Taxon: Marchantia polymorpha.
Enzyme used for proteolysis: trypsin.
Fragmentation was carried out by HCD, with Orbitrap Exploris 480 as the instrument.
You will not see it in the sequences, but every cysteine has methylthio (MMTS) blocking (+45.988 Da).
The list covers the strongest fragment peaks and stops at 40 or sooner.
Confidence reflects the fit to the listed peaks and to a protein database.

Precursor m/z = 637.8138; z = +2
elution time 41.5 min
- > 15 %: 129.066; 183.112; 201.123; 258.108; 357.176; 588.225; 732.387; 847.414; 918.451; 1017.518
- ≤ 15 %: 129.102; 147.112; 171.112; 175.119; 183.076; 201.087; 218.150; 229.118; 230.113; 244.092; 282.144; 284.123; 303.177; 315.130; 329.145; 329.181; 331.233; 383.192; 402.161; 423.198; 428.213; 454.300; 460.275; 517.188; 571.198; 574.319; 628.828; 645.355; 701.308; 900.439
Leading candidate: GAEVADSANEIAK, firm, 99%
Elemental formula: C52H87N15O22
Monoisotopic mass: 1273.6150 Da
Explained intensity: 84%
Backbone bonds with an ion: 11 of 12
From protein: Uncharacterized protein (AXG93_773s1860, A0A176WCI0)
Protein positions: 50-62
Organism: Marchantia polymorpha
Neutral mass: 1273.613 Da
Residues whose order the peaks leave open: G1-A2
Annotation: 129.066 b2; 129.102 y1-H2O; 147.112 y1; 171.112 int VA; 183.076 int AE-H2O; 201.087 int AE; 201.123 y2-NH3; 218.150 y2; 229.118 int EV; 230.113 a3; 244.092 int NE; 258.108 b3; 315.130 int ANE; 329.181 a4; 331.233 y3; 357.176 b4; 402.161 int SANE; 428.213 b5; 460.275 y4; 574.319 y5; 645.355 y6; 701.308 b8; 732.387 y7; 847.414 y8; 900.439 y9-H2O; 918.451 y9; 1017.518 y10